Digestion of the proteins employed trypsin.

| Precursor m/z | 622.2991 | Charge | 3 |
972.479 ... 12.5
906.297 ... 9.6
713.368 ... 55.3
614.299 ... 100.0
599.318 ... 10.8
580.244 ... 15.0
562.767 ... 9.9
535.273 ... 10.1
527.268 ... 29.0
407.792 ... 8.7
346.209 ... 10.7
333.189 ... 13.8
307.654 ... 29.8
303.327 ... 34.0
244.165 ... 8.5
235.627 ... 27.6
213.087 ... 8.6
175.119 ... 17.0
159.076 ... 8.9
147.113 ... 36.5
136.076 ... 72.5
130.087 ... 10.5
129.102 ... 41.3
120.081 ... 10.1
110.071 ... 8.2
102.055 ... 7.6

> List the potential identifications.
1. YDEM(+15.99)IKQEVVSGHASR, near certain

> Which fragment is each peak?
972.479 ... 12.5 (?)
906.297 ... 9.6 (?)
713.368 ... 55.3 (y7)
614.299 ... 100.0 (y6)
599.318 ... 10.8 (y11++)
580.244 ... 15.0 (?)
562.767 ... 9.9 (?)
535.273 ... 10.1 (y10++)
527.268 ... 29.0 (y5)
407.792 ... 8.7 (?)
346.209 ... 10.7 (?)
333.189 ... 13.8 (y3)
307.654 ... 29.8 (y6++)
303.327 ... 34.0 (?)
244.165 ... 8.5 (?)
235.627 ... 27.6 (y4++)
213.087 ... 8.6 (?)
175.119 ... 17.0 (y1)
159.076 ... 8.9 (int AS)
147.113 ... 36.5 (?)
136.076 ... 72.5 (Imm-Y)
130.087 ... 10.5 (?)
129.102 ... 41.3 (?)
120.081 ... 10.1 (?)
110.071 ... 8.2 (Imm-H)
102.055 ... 7.6 (Imm-E)

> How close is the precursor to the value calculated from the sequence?
The calculated m/z comes out at 622.3001, for an error of -1.6 ppm.

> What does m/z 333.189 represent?
The ion y3 gives the peak at m/z 333.189; it corresponds to the last 3 residues (ASR), charge 1+.

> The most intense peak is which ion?
mz=614.299; ion=y6; description=the last 6 residues (SGHASR), charge 1+